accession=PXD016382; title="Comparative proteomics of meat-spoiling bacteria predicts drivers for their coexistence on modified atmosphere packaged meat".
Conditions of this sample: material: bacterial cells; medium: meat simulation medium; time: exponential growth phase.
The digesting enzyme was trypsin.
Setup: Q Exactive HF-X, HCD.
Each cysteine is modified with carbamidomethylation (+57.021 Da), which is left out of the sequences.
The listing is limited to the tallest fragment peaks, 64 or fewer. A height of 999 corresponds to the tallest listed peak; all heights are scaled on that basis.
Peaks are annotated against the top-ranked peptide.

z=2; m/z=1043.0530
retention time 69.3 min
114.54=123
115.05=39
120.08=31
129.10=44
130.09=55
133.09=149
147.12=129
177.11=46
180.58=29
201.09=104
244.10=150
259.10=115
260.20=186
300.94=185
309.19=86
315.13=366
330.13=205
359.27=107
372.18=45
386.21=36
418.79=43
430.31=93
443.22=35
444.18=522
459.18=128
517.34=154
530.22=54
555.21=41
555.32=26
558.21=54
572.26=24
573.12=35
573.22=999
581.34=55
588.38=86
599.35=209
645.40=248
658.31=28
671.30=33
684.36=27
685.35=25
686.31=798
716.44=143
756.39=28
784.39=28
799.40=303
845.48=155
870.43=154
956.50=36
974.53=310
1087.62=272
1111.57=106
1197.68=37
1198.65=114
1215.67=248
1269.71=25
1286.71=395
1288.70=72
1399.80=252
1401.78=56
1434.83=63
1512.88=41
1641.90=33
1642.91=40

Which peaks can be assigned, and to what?
y1 +K = 147.12, y2 +I = 260.20, y3 +V = 359.27, y4 +A = 430.31, y5 +S = 517.34, y6 +A = 588.38, y7 +G = 645.40, y8 +A = 716.44, y9 +E = 845.48, y10 +E = 974.53, y11 +L = 1087.62, y12 +Q = 1215.67, y13 +A = 1286.71, y14 +L = 1399.80, y15 +I = 1512.88, b1 +[Carbamyl]-A = 115.05, b2 +E = 244.10, b3 +A = 315.13, b4 +E = 444.18, b5 +E = 573.22, b6 +I = 686.31, b7 +L = 799.40, b8 +A = 870.43, b10 +QL = 1111.57, y1-H2O = 129.10, y1-NH3 = 130.09, y12-NH3 = 1198.65, b5-H2O = 555.21, a6 = 658.31, int EA = 201.09, int EE = 259.10, int EAE = 330.13, int AEEI = 443.22, int EAEE = 459.18

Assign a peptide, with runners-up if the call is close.
  [Carbamyl]-AEAEEILAQLEEAGASAVIK: 0.90